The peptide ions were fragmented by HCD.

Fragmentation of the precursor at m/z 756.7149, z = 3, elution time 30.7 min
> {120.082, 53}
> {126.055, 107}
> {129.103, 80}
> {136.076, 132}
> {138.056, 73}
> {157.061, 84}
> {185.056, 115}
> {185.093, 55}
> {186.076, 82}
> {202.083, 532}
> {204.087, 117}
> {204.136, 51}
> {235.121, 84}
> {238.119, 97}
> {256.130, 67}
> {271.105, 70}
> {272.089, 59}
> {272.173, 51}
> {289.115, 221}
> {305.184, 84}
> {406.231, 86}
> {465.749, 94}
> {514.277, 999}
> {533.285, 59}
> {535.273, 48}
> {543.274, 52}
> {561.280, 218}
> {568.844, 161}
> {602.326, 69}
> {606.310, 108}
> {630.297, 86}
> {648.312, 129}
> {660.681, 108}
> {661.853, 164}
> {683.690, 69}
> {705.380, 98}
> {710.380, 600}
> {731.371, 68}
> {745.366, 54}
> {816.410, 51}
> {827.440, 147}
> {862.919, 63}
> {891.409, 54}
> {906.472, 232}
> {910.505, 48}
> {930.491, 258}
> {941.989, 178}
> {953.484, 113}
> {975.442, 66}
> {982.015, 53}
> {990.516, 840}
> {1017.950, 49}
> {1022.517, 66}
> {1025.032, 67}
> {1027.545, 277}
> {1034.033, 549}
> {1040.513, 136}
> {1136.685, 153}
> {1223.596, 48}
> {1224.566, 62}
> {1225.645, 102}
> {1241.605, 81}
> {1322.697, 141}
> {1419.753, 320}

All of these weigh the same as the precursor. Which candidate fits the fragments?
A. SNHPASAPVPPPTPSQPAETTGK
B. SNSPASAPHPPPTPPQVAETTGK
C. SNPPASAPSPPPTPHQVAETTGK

Option: B; peptide: SNSPASAPHPPPTPPQVAETTGK.

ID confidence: very strong
What each peak is:
y1-H2O 129.10
b2-NH3 185.06
internal SP 185.09
b2 202.08
y2 204.14
internal PH 235.12
internal SPA-H2O 238.12
internal SPA 256.13
b3-H2O 271.11
b3-NH3 272.09
b3 289.12
y3 305.18
y4 406.23
y9^2 465.75
y10^2 514.28
y5 535.27
internal PASAPH 561.28
y6 606.31
y20^3 660.68
y13^2 661.85
y7 705.38
y14^2 710.38
y8-NH3 816.41
y16^2 827.44
y18^2 906.47
y9 930.49
y19^2 941.99
y20^2 990.52
y21-H2O^2 1025.03
y10 1027.55
y21^2 1034.03
b13-NH3 1224.57
y12 1225.65
b13 1241.61
y13 1322.70
y14 1419.75